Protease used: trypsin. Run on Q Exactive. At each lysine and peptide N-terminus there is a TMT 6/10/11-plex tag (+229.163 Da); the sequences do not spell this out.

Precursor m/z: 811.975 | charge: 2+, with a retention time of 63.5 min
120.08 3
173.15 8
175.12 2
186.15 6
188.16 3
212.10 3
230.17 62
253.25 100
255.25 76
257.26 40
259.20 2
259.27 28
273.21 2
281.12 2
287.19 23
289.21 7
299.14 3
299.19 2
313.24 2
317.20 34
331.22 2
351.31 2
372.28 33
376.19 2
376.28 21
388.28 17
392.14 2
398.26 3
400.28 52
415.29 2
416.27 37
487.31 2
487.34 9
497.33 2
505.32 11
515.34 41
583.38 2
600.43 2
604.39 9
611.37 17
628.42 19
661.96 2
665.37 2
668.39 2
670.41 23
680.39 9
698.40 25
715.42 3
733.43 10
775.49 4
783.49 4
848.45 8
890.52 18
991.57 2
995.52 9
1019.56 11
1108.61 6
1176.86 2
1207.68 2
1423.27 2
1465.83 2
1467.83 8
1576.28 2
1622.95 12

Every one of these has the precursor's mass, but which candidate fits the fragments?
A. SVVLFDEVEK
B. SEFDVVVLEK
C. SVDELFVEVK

Best fit: A
Per candidate, the matched b and y ions number 15 for A, 3 for B and 6 for C.

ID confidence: very strong
Peak identities:
  120.08 imm(F)
  230.17 cleaved tag
  289.21 a1+
  317.20 b1+
  376.19 internal-LFD
  376.28 y1+
  388.28 a2+
  392.14 internal-FDE
  398.26 b2-H2O+
  416.27 b2+
  487.31 y2-H2O+
  487.34 a3+
  497.33 b3-H2O+
  505.32 y2+
  515.34 b3+
  600.43 a4+
  604.39 y3+
  628.42 b4+
  715.42 y4-H2O+
  733.43 y4+
  775.49 b5+
  848.45 y5+
  890.52 b6+
  991.57 a7+
  995.52 y6+
  1019.56 b7+
  1108.61 y7+
  1207.68 y8+
  1622.95 p+